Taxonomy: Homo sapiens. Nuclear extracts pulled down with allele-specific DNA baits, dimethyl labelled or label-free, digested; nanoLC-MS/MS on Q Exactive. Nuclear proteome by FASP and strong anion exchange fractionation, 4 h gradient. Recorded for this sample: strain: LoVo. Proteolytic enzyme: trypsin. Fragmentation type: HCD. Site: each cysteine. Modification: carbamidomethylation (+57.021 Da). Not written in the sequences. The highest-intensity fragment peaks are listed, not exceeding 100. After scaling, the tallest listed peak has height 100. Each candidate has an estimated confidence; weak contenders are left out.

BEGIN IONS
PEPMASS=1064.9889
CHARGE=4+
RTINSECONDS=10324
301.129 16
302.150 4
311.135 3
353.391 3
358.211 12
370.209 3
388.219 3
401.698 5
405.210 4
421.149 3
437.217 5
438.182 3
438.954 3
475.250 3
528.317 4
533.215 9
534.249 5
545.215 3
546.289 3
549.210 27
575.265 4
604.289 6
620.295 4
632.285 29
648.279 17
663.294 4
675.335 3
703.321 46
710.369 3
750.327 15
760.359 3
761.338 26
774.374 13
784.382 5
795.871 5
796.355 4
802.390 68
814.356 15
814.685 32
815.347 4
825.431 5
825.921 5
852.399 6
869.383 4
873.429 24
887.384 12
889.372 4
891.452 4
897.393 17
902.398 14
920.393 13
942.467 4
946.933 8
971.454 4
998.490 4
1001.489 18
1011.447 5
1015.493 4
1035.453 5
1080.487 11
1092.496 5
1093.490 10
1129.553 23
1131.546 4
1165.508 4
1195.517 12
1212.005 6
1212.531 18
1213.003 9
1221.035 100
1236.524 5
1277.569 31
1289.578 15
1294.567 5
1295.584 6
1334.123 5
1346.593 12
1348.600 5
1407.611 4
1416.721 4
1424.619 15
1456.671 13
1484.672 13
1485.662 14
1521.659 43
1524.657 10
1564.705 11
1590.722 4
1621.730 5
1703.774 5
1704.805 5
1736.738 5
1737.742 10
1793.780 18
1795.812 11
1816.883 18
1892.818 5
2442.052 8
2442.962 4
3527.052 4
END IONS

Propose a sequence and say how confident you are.
HYTMVAVAQQCGPFLLPCYQVGSQPSTAMFHSEENGSK
Match confidence: 99%

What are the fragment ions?
301.129 [b2]; 302.150 [MVA internal]; 358.211 [PFL internal]; 370.209 [AVAQ internal]; 401.698 [b7^2]; 405.210 [y4]; 437.217 [b8^2]; 533.215 [b4]; 534.249 [y5]; 549.210 [PCYQ internal]; 604.289 [a5]; 632.285 [b5]; 648.279 [PCYQV internal]; 663.294 [y6]; 703.321 [b6]; 750.327 [y7]; 761.338 [y14^2]; 784.382 [b7-H2O]; 795.871 [b14^2]; 802.390 [b7]; 814.356 [y22^3]; 814.685 [y22^3+i]; 852.399 [b15^2]; 869.383 [y8-H2O]; 873.429 [b8]; 887.384 [y8]; 897.393 [y17^2]; 946.933 [y18^2]; 1001.489 [b9]; 1092.496 [y20^2]; 1129.553 [b10]; 1165.508 [y10]; 1212.005 [y22-H2O^2]; 1212.531 [y22-NH3^2]; 1221.035 [y22^2]; 1236.524 [y11]; 1277.569 [y23^2]; 1289.578 [b11]; 1295.584 [b23-H2O^2]; 1334.123 [y24^2]; 1346.593 [b12]; 1407.611 [y13-NH3]; 1424.619 [y13]; 1484.672 [y27^2]; 1521.659 [y14]; 1564.705 [y28^2]; 1590.722 [b14]; 1703.774 [b15]; 1736.738 [y16]; 1737.742 [y16+i]; 1793.780 [y17]; 1816.883 [b16]; 1892.818 [y18]

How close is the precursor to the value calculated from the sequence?
The calculated m/z comes out at 1064.9879, for an error of +1.0 ppm.

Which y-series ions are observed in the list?
y4, y5, y6, y7, y8, y10, y11, y13, y14, y16, y17, y18, y20, y22, y23, y24, y27 and y28.

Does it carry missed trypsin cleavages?
There are none.